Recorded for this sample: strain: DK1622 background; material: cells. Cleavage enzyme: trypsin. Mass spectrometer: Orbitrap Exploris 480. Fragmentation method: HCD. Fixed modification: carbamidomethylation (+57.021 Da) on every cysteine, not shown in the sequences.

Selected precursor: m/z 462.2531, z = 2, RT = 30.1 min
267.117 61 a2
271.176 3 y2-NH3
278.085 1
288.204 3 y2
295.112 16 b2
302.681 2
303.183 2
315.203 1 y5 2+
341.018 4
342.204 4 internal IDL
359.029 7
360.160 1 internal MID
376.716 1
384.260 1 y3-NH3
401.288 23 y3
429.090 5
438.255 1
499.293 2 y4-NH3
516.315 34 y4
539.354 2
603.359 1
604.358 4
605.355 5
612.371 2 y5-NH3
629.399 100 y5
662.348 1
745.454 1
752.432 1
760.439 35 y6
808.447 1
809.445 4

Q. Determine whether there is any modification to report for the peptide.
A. No reportable modification.

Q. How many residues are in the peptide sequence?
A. 7 residues.

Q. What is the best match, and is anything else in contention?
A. {"YMIDLLR": "99%"}

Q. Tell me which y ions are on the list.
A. y2, y3, y4, y5 and y6.

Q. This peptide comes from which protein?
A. Fused isobutyryl-CoA mutase (icmF, Q1DA41), residues 88 to 94.

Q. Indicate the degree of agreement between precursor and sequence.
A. A theoretical m/z of 462.2546 puts the error at -3.2 ppm.